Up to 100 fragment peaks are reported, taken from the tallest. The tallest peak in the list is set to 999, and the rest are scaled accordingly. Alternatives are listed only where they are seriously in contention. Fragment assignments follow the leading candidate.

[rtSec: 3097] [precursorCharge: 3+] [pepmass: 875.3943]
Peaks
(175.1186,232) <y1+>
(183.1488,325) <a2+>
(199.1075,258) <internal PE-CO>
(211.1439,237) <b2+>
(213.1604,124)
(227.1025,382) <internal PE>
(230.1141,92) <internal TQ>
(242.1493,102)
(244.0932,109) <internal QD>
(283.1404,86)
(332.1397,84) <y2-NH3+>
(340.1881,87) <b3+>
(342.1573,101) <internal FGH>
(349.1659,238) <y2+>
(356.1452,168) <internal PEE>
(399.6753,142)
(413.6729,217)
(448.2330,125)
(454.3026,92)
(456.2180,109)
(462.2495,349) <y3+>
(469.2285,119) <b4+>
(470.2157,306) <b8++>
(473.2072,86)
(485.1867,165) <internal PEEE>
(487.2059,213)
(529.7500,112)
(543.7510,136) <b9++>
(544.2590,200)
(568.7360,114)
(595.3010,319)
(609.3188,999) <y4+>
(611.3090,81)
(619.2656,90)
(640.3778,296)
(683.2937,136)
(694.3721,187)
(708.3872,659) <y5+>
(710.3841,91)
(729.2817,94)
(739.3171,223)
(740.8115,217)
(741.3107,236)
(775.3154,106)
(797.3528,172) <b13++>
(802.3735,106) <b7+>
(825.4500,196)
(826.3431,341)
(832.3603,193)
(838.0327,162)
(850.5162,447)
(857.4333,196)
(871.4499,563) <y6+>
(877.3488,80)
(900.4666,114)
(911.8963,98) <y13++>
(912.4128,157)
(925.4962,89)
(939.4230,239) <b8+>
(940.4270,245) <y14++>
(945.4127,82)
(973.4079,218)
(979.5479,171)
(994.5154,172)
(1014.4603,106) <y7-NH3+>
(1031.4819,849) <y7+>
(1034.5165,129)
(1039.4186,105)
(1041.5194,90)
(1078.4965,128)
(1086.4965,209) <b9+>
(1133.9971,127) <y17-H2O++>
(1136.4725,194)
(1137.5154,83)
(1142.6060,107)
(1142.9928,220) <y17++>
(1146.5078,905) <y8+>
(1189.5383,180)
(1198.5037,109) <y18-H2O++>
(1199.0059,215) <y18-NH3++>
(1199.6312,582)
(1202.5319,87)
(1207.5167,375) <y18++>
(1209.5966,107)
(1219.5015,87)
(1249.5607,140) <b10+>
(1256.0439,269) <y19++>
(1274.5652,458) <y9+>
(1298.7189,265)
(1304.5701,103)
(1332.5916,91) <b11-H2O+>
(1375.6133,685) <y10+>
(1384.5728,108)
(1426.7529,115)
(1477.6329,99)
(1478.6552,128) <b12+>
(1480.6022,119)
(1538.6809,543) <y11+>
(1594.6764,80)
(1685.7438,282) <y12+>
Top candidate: LPEEEFGHFYTQDC(cam)YVFLC(pam)R
P(correct): 90%
Modified residues: carbamidomethylation on C14 and propionamide on C19
Theoretical neutral mass: 2623.1512 Da
Mass error: +3.8 ppm
Share of listed intensity explained: 57%
From protein: Protein flightless-1 homolog (FLII, Q13045)
Taxon: Homo sapiens
Precursor neutral mass: 2623.161 Da
Order taken from the database: E5-F6

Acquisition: Source species: Homo sapiens. Recorded for this sample: strain: HEK-293T; material: cells; genotype: Flag-CDK4 overexpression; treatment: anti-Flag immunoprecipitation; time: 48 h after transfection; extract: Flag M2-agarose pull-down, SDS-PAGE. The protease used was trypsin. The mass spectrometer used was Orbitrap Fusion Lumos, with HCD as the fragmentation method.